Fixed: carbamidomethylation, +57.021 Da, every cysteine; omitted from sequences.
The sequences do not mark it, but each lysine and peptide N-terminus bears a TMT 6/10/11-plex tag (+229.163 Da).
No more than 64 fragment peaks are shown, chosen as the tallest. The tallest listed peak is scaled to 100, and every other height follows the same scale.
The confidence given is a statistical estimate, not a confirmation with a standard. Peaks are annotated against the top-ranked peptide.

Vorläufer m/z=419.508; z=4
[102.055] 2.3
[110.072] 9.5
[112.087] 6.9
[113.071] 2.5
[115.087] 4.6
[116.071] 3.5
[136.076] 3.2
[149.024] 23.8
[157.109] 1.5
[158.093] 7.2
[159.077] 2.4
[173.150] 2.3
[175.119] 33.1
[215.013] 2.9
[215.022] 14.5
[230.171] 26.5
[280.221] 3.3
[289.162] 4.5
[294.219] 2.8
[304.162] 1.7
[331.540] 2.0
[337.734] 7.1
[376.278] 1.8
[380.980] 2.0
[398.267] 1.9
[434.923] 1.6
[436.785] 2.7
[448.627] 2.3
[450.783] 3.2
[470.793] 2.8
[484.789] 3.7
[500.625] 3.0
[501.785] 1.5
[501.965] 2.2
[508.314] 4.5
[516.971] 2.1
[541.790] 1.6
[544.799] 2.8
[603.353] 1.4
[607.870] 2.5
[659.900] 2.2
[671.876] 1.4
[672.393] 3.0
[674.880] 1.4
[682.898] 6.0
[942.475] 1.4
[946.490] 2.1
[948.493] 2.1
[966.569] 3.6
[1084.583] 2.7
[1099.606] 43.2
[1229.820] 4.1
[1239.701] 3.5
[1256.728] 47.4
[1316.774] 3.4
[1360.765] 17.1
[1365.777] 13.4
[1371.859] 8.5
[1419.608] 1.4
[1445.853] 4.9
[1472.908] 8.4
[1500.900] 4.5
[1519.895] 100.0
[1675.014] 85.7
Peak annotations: 175.119 y1 +R | 304.162 y2 +E | 544.799 y7(2+) | 294.219 b1(2+) +K | 337.734 b2(2+) +S | 450.783 b4(2+) +PE | 1371.859 b6 +KN | 1500.900 b7 +E | 157.109 y1-H2O | 158.093 y1-NH3 | 1472.908 a7 | 1675.014 prec | 102.055 immonium E | 112.087 immonium R-NH3 | 230.171 whole tag
Best candidate: KSPEKNER
Confidence: strong
Runners-up: none in contention
PTMs: only the fixed ones
Calculated mass: 1674.0033 Da
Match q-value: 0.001
Source protein: Interferon-induced, double-stranded RNA-activated protein kinase (EIF2AK2, P19525)
Organism: Homo sapiens
Precursor neutral mass: 1674.003 Da

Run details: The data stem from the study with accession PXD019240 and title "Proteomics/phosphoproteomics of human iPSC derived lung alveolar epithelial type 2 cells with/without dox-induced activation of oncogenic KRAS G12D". The sample was sourced from Homo sapiens. Digestion enzyme: trypsin. The mass spectrometer used for acquisition was Q Exactive HF-X. Fragments with a clear isotope pattern were recalculated as singly charged ions.